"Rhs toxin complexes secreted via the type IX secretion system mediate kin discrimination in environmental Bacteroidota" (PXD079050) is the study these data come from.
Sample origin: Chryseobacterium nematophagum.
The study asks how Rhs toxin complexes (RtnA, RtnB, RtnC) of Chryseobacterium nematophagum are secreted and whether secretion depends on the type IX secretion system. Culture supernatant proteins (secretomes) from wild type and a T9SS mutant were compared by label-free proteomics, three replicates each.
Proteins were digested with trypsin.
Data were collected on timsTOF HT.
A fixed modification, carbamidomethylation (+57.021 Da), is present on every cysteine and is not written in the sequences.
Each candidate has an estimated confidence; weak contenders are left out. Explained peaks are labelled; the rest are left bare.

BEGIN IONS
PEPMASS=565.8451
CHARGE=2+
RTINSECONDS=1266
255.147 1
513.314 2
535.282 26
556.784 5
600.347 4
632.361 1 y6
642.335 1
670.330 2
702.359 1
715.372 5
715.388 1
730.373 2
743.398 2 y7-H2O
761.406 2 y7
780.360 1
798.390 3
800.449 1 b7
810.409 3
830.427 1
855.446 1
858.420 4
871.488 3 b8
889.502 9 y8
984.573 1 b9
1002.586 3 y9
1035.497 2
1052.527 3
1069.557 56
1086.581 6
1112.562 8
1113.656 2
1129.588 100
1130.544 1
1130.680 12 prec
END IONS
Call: KIKESVDALK
Confidence: 0.90
Modified residues: none
Precursor error: +4.4 ppm
Share of listed intensity explained: 13%
Cleavages seen: 7 of 9
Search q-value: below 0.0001
Observed mass: 1129.676 Da
Stretches of unproven order: S5-D7